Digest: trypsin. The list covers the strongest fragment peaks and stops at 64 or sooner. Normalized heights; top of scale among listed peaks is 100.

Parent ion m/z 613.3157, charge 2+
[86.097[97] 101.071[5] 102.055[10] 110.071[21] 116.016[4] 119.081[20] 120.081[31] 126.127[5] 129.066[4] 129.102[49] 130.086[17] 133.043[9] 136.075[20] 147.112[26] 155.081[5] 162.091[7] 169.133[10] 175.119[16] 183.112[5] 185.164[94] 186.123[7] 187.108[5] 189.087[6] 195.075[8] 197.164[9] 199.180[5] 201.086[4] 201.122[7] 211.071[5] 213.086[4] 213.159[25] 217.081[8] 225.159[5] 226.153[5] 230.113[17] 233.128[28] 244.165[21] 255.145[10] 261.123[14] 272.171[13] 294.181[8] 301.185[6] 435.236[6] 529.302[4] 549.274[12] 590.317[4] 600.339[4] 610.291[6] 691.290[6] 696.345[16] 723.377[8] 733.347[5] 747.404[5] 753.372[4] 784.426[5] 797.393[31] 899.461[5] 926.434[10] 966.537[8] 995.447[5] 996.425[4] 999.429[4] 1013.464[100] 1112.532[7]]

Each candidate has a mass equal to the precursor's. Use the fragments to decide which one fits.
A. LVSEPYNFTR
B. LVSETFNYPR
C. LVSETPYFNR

B, namely LVSETFNYPR.

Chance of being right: 0.99
Matched peaks: y1 +R at 175.12, y2 +P at 272.17, y3 +Y at 435.24, y4 +N at 549.27, y5 +F at 696.35, y6 +T at 797.39, y7 +E at 926.43, y8 +S at 1013.46, y9 +V at 1112.53, b2 +LV at 213.16, y2-NH3 at 255.15, y8-H2O at 995.45, a2 at 185.16, internal VS at 187.11, internal SE-CO at 189.09, internal SE at 217.08, internal YP-CO at 233.13, internal YP at 261.12, imm(L/I) at 86.10, imm(E) at 102.06, imm(F) at 120.08, imm(Y) at 136.08